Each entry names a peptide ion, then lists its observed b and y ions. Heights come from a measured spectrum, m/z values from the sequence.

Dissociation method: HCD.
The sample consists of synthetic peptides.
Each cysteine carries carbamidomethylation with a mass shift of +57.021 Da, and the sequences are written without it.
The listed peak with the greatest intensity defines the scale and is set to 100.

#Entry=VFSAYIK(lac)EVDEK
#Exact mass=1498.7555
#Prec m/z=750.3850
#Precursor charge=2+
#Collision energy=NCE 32
"mass/charge","I","Ion"
"147.1128","43","y1"
"247.1441","59","b2"
"276.1554","23","y2"
"334.1761","80","b3"
"391.1823","41","y3"
"405.2133","100","b4"
"490.2508","12","y4"
"548.2820","14","y8^2"
"568.2766","17","b5"
"619.2933","17","y5"
"627.3167","2","y10^2"
"681.3607","4","b6"
"819.4094","35","y6"
"881.4767","8","b7"
"932.4935","27","y7"
"1095.5569","23","y8"
"1166.5940","14","y9"
"1253.6260","43","y10"
"1400.6943","4","y11"

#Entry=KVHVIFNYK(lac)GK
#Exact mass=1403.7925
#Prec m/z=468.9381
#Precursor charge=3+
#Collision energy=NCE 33
"mass/charge","I","Ion"
"147.1128","22","y1"
"204.1343","46","y2"
"228.1707","5","b2"
"232.6526","5","b4^2"
"284.1605","8","y4^2"
"289.1947","8","b5^2"
"362.7289","4","b6^2"
"365.2296","68","b3"
"404.2504","100","y3"
"419.7503","4","b7^2"
"464.2980","92","b4"
"501.2820","4","b8^2"
"567.3137","64","y4"
"577.3820","28","b5"
"681.3566","61","y5"
"724.4504","8","b6"
"828.4250","60","y6"
"838.4934","3","b7"
"941.5091","6","y7"
"1001.5567","4","b8"

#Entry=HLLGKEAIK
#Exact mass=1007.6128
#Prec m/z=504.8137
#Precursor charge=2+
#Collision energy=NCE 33
"mass/charge","I","Ion"
"147.1128","27","y1"
"251.1503","44","b2"
"260.1969","4","y2"
"364.2343","4","b3"
"375.2189","3","b7^2"
"645.3930","10","y6"
"749.4304","16","b7"
"758.4771","100","y7"
"862.5145","5","b8"
"871.5612","43","y8"

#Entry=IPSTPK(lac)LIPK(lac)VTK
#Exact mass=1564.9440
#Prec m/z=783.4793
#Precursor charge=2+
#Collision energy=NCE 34
"mass/charge","I","Ion"
"147.1128","20","y1"
"211.1441","21","b2"
"248.1605","17","y2"
"298.1761","41","b3"
"347.2289","14","y3"
"399.2238","14","b4"
"547.3450","5","y4"
"584.3710","73","y9^2"
"634.8948","15","y10^2"
"644.3978","100","y5"
"696.3926","4","b6"
"726.9373","12","y12^2"
"757.4818","27","y6"
"809.4767","13","b7"
"870.5659","23","y7"
"922.5608","8","b8"
"1070.6820","8","y8"
"1167.7347","71","y9"
"1268.7825","8","y10"
"1355.8145","16","y11"
"1452.8672","4","y12"

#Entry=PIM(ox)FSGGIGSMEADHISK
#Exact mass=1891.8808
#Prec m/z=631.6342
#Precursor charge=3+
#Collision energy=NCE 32
"mass/charge","I","Ion"
"147.1128","72","y1"
"211.1441","33","b2"
"234.1448","50","y2"
"300.1610","22","y5^2"
"347.2289","52","y3"
"358.1795","87","b3"
"465.7211","32","y8^2"
"484.2878","18","y4"
"505.2479","41","b4"
"509.2371","30","y9^2"
"537.7479","2","y10^2"
"594.2899","16","y11^2"
"649.3014","14","b6"
"670.3519","74","y6"
"694.8274","18","y14^2"
"706.3229","39","b7"
"768.3616","11","y15^2"
"773.8369","13","b15^2"
"799.3945","100","y7"
"819.4069","36","b8"
"841.8793","26","y16^2"
"876.4284","20","b9"
"898.4213","9","y17^2"
"930.4349","42","y8"
"963.4604","8","b10"
"1017.4670","36","y9"
"1074.4884","65","y10"
"1388.6475","8","y14"
"1535.7158","9","y15"

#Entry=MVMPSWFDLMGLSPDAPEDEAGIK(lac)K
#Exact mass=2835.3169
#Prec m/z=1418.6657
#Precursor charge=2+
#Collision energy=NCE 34
"mass/charge","I","Ion"
"231.1162","53","b2"
"347.2289","75","y2"
"517.3344","46","y4"
"588.3715","33","y5"
"717.4141","68","y6"
"1058.5364","82","y9"
"1129.5735","53","y10"
"1341.6532","100","y12"
"1428.6853","81","y13"
"1598.7908","43","y15"

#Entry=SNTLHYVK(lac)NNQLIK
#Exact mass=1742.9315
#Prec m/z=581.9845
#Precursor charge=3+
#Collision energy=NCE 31
"mass/charge","I","Ion"
"147.1128","100","y1"
"187.1441","28","y3^2"
"202.0822","72","b2"
"251.1734","6","y4^2"
"260.1969","39","y2"
"303.1299","10","b3"
"308.1949","1","y5^2"
"365.2163","3","y6^2"
"373.2809","9","y3"
"408.2060","4","b7^2"
"416.2140","7","b4"
"465.2744","11","y7^2"
"501.3395","4","y4"
"553.2729","15","b5"
"565.2855","26","b9^2"
"596.3402","1","y9^2"
"615.3824","55","y5"
"664.8697","30","y10^2"
"686.3362","19","b11^2"
"721.4117","17","y11^2"
"729.4254","51","y6"
"742.8782","1","b12^2"
"771.9355","35","y12^2"
"815.4046","28","b7"
"828.9570","8","y13^2"
"929.5414","30","y7"
"1015.5207","19","b8"
"1028.6099","14","y8"
"1191.6732","18","y9"
"1243.6066","1","b10"
"1328.7321","4","y10"

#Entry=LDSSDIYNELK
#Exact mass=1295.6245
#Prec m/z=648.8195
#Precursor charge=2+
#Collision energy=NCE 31
"mass/charge","I","Ion"
"147.1128","32","y1"
"229.1183","100","b2"
"260.1969","18","y2"
"316.1503","18","b3"
"389.2395","8","y3"
"390.2185","3","y6^2"
"403.1823","5","b4"
"503.2824","24","y4"
"518.2093","11","b5"
"534.7640","1","y9^2"
"631.2933","7","b6"
"666.3457","46","y5"
"779.4298","23","y6"
"894.4567","34","y7"
"981.4888","23","y8"
"1037.4421","2","b9"
"1068.5208","51","y9"
"1183.5477","31","y10"

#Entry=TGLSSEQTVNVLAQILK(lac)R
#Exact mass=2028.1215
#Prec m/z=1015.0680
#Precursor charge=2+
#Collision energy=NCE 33
"mass/charge","I","Ion"
"159.0764","7","b2"
"175.1190","32","y1"
"272.1605","11","b3"
"359.1925","12","b4"
"375.2350","19","y2"
"446.2245","3","b5"
"488.3191","23","y3"
"575.2672","4","b6"
"601.4032","19","y4"
"703.3257","5","b7"
"729.4617","23","y5"
"800.4988","48","y6"
"804.3734","3","b8"
"903.4418","3","b9"
"913.5829","68","y7"
"1012.6514","29","y8"
"1116.5531","5","b11"
"1126.6942","100","y9"
"1225.7627","49","y10"
"1326.8103","60","y11"
"1454.8689","42","y12"
"1583.9115","17","y13"
"1670.9436","13","y14"
"1757.9756","7","y15"

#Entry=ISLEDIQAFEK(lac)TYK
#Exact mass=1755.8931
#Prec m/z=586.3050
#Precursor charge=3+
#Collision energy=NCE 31
"mass/charge","I","Ion"
"147.1128","56","y1"
"201.1234","82","b2"
"310.1761","33","y2"
"314.2074","9","b3"
"411.2238","30","y3"
"443.2500","18","b4"
"444.2291","47","y6^2"
"479.7477","11","y7^2"
"558.2770","100","b5"
"611.3399","37","y4"
"671.3610","29","b6"
"724.3694","14","b12^2"
"740.3825","64","y5"
"799.4196","15","b7"
"887.4509","81","y6"
"958.4880","63","y7"
"1086.5466","22","y8"
"1199.6306","2","y9"
"1314.6576","1","y10"

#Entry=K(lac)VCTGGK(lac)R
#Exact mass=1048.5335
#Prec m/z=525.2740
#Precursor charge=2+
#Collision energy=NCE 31
"mass/charge","I","Ion"
"175.1190","100","y1"
"300.1918","68","b2"
"375.2350","16","y2"
"425.2160","2","y7^2"
"432.2565","11","y3"
"489.2780","61","y4"
"590.3256","72","y5"
"618.2916","5","b5"

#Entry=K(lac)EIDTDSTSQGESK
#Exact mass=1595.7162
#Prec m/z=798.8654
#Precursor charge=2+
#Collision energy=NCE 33
"mass/charge","I","Ion"
"147.1128","15","y1"
"234.1448","18","y2"
"330.1660","100","b2"
"420.2089","23","y4"
"443.2500","31","b3"
"548.2675","10","y5"
"558.2770","9","b4"
"635.2995","23","y6"
"736.3472","13","y7"
"823.3792","32","y8"
"938.4061","28","y9"
"1039.4539","40","y10"
"1154.4807","62","y11"
"1267.5648","75","y12"
"1396.6074","15","y13"